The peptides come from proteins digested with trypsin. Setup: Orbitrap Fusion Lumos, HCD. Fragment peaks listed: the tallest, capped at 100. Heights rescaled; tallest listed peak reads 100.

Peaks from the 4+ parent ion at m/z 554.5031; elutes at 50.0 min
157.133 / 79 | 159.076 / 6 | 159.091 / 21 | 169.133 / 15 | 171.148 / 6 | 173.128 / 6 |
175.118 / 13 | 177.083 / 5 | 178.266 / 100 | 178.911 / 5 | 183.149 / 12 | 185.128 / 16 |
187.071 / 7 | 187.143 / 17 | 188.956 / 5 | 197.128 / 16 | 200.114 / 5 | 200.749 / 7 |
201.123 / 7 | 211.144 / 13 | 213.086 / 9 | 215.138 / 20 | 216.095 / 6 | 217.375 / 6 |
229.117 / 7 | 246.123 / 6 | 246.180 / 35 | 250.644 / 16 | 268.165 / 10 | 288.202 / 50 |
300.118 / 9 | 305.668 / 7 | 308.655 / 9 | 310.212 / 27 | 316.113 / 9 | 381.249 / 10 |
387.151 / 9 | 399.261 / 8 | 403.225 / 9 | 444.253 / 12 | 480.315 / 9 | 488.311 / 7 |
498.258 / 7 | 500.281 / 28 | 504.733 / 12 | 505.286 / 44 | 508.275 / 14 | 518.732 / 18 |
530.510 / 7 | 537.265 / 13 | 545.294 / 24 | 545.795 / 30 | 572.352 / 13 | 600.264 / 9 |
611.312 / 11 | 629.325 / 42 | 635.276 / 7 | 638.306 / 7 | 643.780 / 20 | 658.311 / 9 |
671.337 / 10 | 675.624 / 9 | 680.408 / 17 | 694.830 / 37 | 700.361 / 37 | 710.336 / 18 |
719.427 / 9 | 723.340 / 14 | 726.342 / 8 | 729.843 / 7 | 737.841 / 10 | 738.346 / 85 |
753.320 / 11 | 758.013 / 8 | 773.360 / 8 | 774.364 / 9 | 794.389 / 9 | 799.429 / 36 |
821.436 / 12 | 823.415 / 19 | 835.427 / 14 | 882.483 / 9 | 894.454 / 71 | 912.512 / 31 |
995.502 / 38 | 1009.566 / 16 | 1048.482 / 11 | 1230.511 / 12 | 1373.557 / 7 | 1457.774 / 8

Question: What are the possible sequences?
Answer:
  SQHERDPWYSWDQPDLR, 0.99

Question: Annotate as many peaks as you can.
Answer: imm W 159.091, y1 175.118, b3²⁺ 177.083, b2 216.095, y4²⁺ 250.644, y2 288.202, y5-H2O²⁺ 305.668, y3 403.225, y4 500.281, b8²⁺ 518.732, b9²⁺ 600.264, y5-NH3 611.312, b5 638.306, b10²⁺ 643.780, y6-NH3 726.342, b6 753.320
Probably mixed in: ITALDEFATK (2+), giving b2 215.138, b4 399.261, y6 710.336, y7 823.415, y8 894.454, y9 995.502